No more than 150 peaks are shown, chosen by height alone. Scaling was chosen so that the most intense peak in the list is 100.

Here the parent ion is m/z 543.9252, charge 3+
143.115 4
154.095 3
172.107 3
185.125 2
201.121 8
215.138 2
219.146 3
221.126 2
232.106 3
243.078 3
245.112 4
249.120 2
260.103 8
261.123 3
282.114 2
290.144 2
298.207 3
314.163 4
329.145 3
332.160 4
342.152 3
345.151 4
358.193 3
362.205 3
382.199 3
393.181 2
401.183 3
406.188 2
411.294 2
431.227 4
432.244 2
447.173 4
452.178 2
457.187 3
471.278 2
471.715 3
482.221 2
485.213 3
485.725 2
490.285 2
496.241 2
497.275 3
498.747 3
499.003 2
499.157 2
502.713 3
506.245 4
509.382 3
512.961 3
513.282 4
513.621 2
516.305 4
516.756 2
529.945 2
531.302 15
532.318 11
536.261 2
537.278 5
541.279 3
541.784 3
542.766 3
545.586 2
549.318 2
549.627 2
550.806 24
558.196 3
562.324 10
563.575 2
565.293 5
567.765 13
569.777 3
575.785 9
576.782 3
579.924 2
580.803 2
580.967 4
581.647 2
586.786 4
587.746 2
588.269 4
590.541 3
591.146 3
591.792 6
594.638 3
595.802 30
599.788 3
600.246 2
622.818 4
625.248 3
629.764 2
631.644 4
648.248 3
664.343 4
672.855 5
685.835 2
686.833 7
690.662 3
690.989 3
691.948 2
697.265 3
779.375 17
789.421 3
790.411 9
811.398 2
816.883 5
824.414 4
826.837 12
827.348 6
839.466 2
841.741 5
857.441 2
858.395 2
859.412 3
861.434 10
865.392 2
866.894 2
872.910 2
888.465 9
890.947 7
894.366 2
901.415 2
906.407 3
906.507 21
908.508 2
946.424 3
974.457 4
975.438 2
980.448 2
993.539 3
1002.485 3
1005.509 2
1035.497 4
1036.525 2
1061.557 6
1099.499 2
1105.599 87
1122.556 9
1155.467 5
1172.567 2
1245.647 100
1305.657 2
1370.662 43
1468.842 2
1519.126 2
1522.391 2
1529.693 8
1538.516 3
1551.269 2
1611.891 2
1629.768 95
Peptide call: VC(cam)PTHMDDLAETLK (high)
Modified residues: carbamidomethylation on C2; Calculated mass: 1628.7538 Da; Matched intensity: 8%; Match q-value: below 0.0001
Matched peaks:
- y12+, 1370.662
- b2+, 260.103
- y9+, 1035.497
- y10++, 586.786
- y7+, 789.421
- a2+, 232.106
- y4+, 490.285
- y12++, 685.835
- y10+, 1172.567

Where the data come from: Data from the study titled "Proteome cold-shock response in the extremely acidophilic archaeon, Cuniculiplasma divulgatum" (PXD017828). The sample was prepared from Cuniculiplasma divulgatum. The study asks how the acidophilic archaeon Cuniculiplasma divulgatum responds to a short cold shock. Triplicate exponential cultures grown at 37 °C were split; one half was placed at 0 °C for 3 h while the other half stayed at 37 °C, and intracellular proteomes were compared by label-free quantification. enzyme=trypsin.